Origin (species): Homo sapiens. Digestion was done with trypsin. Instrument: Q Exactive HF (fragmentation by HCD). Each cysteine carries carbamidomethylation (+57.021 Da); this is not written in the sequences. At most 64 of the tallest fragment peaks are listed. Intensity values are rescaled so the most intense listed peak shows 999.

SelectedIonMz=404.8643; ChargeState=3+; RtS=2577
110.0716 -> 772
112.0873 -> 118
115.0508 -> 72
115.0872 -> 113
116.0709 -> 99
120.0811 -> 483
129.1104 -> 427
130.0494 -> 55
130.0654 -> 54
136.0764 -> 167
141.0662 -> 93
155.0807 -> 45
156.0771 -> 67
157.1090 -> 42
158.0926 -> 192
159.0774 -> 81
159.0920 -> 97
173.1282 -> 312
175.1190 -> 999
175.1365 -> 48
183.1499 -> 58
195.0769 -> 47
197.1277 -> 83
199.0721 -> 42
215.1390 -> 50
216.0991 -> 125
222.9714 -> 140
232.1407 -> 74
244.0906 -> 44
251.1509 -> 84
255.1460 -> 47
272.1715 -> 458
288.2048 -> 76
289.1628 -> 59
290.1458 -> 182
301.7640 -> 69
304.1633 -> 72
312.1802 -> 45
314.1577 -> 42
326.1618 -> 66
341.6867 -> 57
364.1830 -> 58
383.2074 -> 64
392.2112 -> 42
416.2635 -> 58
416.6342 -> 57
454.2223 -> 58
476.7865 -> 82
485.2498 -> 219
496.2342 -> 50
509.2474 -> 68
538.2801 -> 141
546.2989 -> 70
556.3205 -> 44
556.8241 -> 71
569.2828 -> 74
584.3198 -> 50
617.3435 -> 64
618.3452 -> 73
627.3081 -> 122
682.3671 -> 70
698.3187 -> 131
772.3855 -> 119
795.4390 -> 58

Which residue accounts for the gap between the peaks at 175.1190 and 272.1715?
They sit 97.0525 apart, and that matches proline (P) (residue mass 97.0528).

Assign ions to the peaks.
112.09 → imm. R-17
115.05 → b2
157.11 → y1-18
158.09 → y1-17
159.09 → imm. W
175.12 → y1
216.10 → a3
244.09 → b3
255.15 → y2-17
272.17 → y2
314.16 → y5^2
383.21 → y3-18
392.21 → y6^2
485.25 → y7^2
569.28 → y9-18^2
627.31 → y5

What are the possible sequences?
1. GGEWRPEEPR (prob. 99%)

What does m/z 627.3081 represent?
The signal at m/z 627.3081 corresponds to y5, namely the last 5 residues (PEEPR), charge 1+.

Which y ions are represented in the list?
y1, y2, y5, y6 and y7.

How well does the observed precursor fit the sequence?
The computed m/z is 404.8634; the error is therefore +2.3 ppm.